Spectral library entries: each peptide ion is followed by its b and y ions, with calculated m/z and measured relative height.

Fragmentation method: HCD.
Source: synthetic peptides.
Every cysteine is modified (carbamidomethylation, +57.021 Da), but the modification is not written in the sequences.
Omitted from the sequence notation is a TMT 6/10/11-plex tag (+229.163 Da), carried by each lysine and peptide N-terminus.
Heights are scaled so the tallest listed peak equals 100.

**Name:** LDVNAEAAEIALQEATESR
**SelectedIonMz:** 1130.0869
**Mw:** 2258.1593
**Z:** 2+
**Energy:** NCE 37
# mass/charge	Abund %	ion
175.1190	12	y1
262.1510	29	y2
343.2543	22	b1
391.1936	3	y3
458.2812	100	b2
492.2412	5	y4
557.3496	21	b3
563.2784	23	y5
671.3926	28	b4
692.3210	6	y6
742.4297	18	b5
820.3795	7	y7
871.4723	27	b6
933.4636	7	y8
942.5094	16	b7
1004.5007	12	y9
1013.5465	10	b8
1117.5848	11	y10
1142.5891	22	b9
1246.6273	5	y11
1255.6731	8	b10
1317.6644	7	y12
1326.7102	7	b11
1388.7015	11	y13
1439.7943	2	b12
1517.7441	5	y14
1588.7812	4	y15
1702.8242	4	y16
1801.8927	5	y17
1916.9196	2	y18
//

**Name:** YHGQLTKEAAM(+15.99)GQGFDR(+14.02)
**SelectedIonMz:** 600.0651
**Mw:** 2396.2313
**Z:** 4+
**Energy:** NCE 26
# mass/charge	Abund %	ion
189.1346	18	y1
265.6499	11	b2^2+
294.1606	7	b3^2+
304.1616	5	y2
318.6586	3	y5^2+
347.1694	5	y6^2+
358.1899	91	b4^2+
393.2336	4	b1
414.7319	43	b5^2+
420.6871	19	y7^2+
429.5922	30	b7^3+
451.2299	9	y3
456.2056	7	y8^2+
465.2558	10	b6^2+
472.6064	63	b8^3+
491.7242	3	y9^2+
496.2855	100	b9^3+
508.2514	73	y4
519.9645	96	b10^3+
530.2924	21	b2
561.6293	5	y13^3+
568.9763	78	b11^3+
587.3139	14	b3
587.9835	26	b12^3+
604.3155	3	y14^3+
623.3226	8	y15^3+
630.6697	37	b13^3+
636.3100	15	y5
643.8847	11	b7^2+
649.6768	10	b14^3+
693.3315	65	y6
708.4060	12	b8^2+
715.3725	8	b4
734.8745	16	y11^2+
737.0419	5	b16^3+
743.9246	21	b9^2+
779.4431	25	b10^2+
785.3983	33	y12^2+
828.4565	3	b5
840.3669	24	y7
841.9403	24	y13^2+
852.9608	9	b11^2+
881.4716	7	b12^2+
905.9696	2	y14^2+
911.4040	18	y8
934.4803	3	y15^2+
982.4411	7	y9
1111.4836	3	y10
//

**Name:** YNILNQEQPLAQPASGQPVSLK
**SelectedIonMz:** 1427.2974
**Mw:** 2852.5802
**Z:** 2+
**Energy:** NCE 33
# mass/charge	Abund %	ion
376.2757	30	y1
393.2336	10	b1
489.3598	10	y2
507.2765	19	b2
576.3918	36	y3
620.3605	29	b3
675.4603	2	y4
733.4446	33	b4
772.5130	82	y5
811.4774	2	y14^2+
847.4875	26	b5
900.5716	5	y6
957.5930	21	y7
975.5461	20	b6
1044.6251	16	y8
1104.5887	37	b7
1115.6622	4	y9
1212.7150	100	y10
1232.6472	68	b8
1329.7001	2	b9
1340.7736	15	y11
1411.8107	13	y12
1442.7841	15	b10
1513.8212	19	b11
1621.9475	27	y14
1641.8798	24	b12
1750.0061	2	y15
//

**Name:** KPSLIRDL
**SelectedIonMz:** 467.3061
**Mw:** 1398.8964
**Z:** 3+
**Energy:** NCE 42
# mass/charge	Abund %	ion
132.1019	13	y1
247.1288	7	y2
294.2177	49	b1^2+
315.2027	2	y5^2+
342.7441	4	b2^2+
386.2601	77	b3^2+
403.2299	14	y3
442.8021	100	b4^2+
499.3441	28	b5^2+
516.3140	13	y4
587.4281	10	b1
629.3981	6	y5
716.4301	12	y6
771.5129	3	b3
813.4828	54	y7
884.5970	2	b4
//

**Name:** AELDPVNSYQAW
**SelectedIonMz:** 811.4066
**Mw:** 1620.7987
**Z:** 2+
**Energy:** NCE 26
# mass/charge	Abund %	ion
205.0972	17	y1
276.1343	24	y2
301.2073	2	b1
404.1928	11	y3
430.2499	4	b2
543.3340	11	b3
567.2562	2	y4
658.3609	99	b4
755.4137	8	b5
854.4821	100	b6
964.4523	5	y8
968.5250	54	b7
1055.5570	58	b8
1218.6204	43	b9
1346.6790	35	b10
1417.7161	13	b11
//

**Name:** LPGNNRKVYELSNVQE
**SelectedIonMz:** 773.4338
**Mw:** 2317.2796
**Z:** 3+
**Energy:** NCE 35
# mass/charge	Abund %	ion
148.0604	5	y1
276.1190	12	y2
343.2543	37	b1
375.1874	1	y3
441.2614	2	b6^2+
611.3714	11	b4
619.8903	2	b7^2+
669.4245	5	b8^2+
725.4144	6	b5
750.9562	2	b9^2+
815.4775	21	b10^2+
872.0195	16	b11^2+
915.5355	21	b12^2+
972.5570	100	b13^2+
988.5236	18	y15^2+
1022.0912	12	b14^2+
//

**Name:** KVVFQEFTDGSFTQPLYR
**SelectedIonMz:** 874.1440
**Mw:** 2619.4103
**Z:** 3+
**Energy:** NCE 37
# mass/charge	Abund %	ion
175.1190	26	y1
294.2177	18	b1^2+
338.1823	6	y2
343.7519	40	b2^2+
393.2861	70	b3^2+
451.2664	3	y3
466.8203	43	b4^2+
530.8496	76	b5^2+
548.3191	37	y4
587.4281	16	b1
595.3709	100	b6^2+
668.9051	28	b7^2+
676.3777	10	y5
686.4965	14	b2
719.4290	11	b8^2+
776.9424	23	b9^2+
777.4254	31	y6
785.5649	16	b3
805.4531	10	b10^2+
848.9692	8	b11^2+
922.5034	1	b12^2+
924.4938	10	y7
932.6334	9	b4
973.0272	2	b13^2+
1011.5258	9	y8
1060.6919	7	b5
1068.5472	45	y9
1183.5742	19	y10
1189.7345	6	b6
1223.6566	3	b17^2+
1284.6219	18	y11
1431.6903	8	y12
1560.7329	4	y13
//

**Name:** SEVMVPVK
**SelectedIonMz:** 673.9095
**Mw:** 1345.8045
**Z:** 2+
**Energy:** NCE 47
# mass/charge	Abund %	ion
317.2022	29	b1
376.2757	42	y1
446.2448	100	b2
475.3441	8	y2
545.3132	68	b3
572.3969	27	y3
671.4653	3	y4
676.3537	32	b4
775.4221	4	b5
//

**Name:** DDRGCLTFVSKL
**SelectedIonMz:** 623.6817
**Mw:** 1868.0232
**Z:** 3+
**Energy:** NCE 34
# mass/charge	Abund %	ion
132.1019	4	y1
245.1835	2	y2^2+
308.6662	18	b3^2+
337.1770	12	b4^2+
345.1971	80	b1
417.1923	16	b5^2+
460.2241	32	b2
473.7343	9	b6^2+
489.3598	26	y2
524.2582	31	b7^2+
576.3918	100	y3
597.7924	56	b8^2+
616.3252	3	b3
647.3266	34	b9^2+
673.3467	3	b4
675.4603	56	y4
690.8426	12	b10^2+
705.4105	20	y10^2+
762.9240	42	y11^2+
822.5287	25	y5
923.5764	16	y6
1194.5775	5	b8
1253.7125	4	y9
1293.6459	3	b9
1380.6779	2	b10
//